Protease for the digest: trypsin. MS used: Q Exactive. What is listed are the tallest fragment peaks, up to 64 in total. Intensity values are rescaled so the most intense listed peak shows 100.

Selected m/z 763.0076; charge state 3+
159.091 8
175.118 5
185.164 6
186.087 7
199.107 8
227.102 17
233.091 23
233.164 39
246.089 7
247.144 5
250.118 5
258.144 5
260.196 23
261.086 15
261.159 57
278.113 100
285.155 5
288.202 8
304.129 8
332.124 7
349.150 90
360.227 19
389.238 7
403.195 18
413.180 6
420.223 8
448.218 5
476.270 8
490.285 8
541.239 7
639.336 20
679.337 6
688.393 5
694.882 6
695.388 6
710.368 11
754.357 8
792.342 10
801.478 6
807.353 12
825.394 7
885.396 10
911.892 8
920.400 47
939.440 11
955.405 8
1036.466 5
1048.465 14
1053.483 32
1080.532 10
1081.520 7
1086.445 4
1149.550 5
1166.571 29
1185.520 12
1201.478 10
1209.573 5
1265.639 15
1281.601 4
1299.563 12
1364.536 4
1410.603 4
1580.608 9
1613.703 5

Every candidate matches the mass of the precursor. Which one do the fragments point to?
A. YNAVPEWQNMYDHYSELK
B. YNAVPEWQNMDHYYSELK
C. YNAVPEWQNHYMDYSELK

C, YNAVPEWQNHYMDYSELK. Matched b and y ion counts: 12 for A, 13 for B and 15 for C.

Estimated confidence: secure, 99%
Assigned peaks:
m/z 159.091: immonium W
m/z 186.087: internal NA
m/z 199.107: internal PE-CO
m/z 227.102: internal PE
m/z 250.118: a2
m/z 260.196: y2
m/z 261.086: b2-NH3
m/z 278.113: b2
m/z 285.155: internal NAV
m/z 332.124: b3-NH3
m/z 349.150: b3
m/z 389.238: y3
m/z 413.180: internal PEW
m/z 420.223: a4
m/z 448.218: b4
m/z 476.270: y4
m/z 541.239: internal PEWQ
m/z 639.336: y5
m/z 754.357: y6
m/z 792.342: internal PEWQNH
m/z 807.353: y12++
m/z 885.396: y7
m/z 911.892: y14-NH3++
m/z 920.400: y14++
m/z 1048.465: y8
m/z 1185.520: y9
m/z 1299.563: y10
m/z 1410.603: y11-NH3
m/z 1613.703: y12